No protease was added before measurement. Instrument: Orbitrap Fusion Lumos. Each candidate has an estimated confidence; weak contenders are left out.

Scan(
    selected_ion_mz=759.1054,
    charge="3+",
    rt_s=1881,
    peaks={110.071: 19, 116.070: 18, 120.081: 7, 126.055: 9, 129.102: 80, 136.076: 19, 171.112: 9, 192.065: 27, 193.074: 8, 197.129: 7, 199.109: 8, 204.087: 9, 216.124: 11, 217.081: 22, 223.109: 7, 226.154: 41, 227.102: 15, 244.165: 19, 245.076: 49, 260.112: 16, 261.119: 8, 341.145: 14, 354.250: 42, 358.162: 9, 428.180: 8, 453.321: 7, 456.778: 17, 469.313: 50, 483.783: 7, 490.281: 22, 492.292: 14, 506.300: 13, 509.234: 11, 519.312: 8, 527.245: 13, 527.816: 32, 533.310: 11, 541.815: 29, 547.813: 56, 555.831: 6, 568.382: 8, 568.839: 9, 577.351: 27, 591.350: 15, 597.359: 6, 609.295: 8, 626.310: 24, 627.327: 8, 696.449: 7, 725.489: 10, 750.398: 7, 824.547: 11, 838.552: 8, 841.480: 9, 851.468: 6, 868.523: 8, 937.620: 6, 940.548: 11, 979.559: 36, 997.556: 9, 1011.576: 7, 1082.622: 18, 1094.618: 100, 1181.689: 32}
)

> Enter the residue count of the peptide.
21 residues in total.

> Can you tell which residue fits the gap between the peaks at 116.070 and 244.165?
The step is 128.095; lysine (K) has residue mass 128.095 and matches it.

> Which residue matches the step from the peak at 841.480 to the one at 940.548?
The gap is 99.068, which matches valine (V), residue mass 99.068.

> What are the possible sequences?
DELKKNLVAAVPENSVVPKKP
Estimated confidence: 99%
Not ruled out: none found

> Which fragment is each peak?
116.070 y1, 244.165 y2, 469.313 y4, 568.382 y5, 868.523 y8, 997.556 y9, 1094.618 y10, 547.813 y10²⁺, 245.076 b2, 358.162 b3, 841.480 b7, 940.548 b8, 1011.576 b9, 506.300 b9²⁺, 1082.622 b10, 541.815 b10²⁺, 1181.689 b11, 591.350 b11²⁺, 226.154 y2-H2O, 354.250 y3-H2O, 979.559 y9-H2O, 490.281 y9-H2O²⁺, 533.310 b10-NH3²⁺, 217.081 a2, 171.112 int(VA), 197.129 int(VP), 199.109 int(PE-CO), 227.102 int(PE), 341.145 int(PEN), 428.180 int(PENS), 453.321 int(VPKK), 527.245 int(PENSV)

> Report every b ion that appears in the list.
b2, b3, b7, b8, b9, b10 and b11.